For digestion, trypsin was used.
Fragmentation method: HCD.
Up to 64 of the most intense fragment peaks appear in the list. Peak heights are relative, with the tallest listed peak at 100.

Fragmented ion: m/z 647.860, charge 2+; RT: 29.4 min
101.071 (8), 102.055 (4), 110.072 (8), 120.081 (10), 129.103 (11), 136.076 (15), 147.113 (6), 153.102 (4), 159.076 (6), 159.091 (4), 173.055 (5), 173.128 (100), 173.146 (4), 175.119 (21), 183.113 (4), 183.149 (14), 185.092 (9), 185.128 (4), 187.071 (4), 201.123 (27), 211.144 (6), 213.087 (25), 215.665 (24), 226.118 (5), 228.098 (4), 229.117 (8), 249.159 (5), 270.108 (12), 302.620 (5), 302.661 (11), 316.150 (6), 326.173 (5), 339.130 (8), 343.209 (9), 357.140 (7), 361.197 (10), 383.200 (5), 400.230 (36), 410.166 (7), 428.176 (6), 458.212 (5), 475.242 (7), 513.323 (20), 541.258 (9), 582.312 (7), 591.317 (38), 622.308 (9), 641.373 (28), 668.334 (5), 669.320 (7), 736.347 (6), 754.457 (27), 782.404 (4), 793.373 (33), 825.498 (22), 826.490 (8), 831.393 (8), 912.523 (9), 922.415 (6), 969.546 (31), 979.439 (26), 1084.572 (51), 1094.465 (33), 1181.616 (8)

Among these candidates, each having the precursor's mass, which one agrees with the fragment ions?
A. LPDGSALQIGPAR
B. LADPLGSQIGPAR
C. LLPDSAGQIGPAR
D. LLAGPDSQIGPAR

A, sequence LPDGSALQIGPAR. Series b and y, matched ions: 15 for A, 9 for B, 8 for C and 8 for D.

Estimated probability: 99%
Annotated peaks: {"imm Q": 101.071, "y1": 175.119, "a2": 183.149, "b2": 211.144, "GPA internal": 226.118, "PDG internal": 270.108, "b3": 326.173, "y3": 343.209, "PDGS internal": 357.140, "y4": 400.230, "PDGSA internal": 428.176, "b6": 541.258, "y12-18(2+)": 582.312, "y12(2+)": 591.317, "y6": 641.373, "y7": 754.457, "b8": 782.404, "y8": 825.498, "y9": 912.523, "y10": 969.546, "y11": 1084.572, "y12": 1181.616}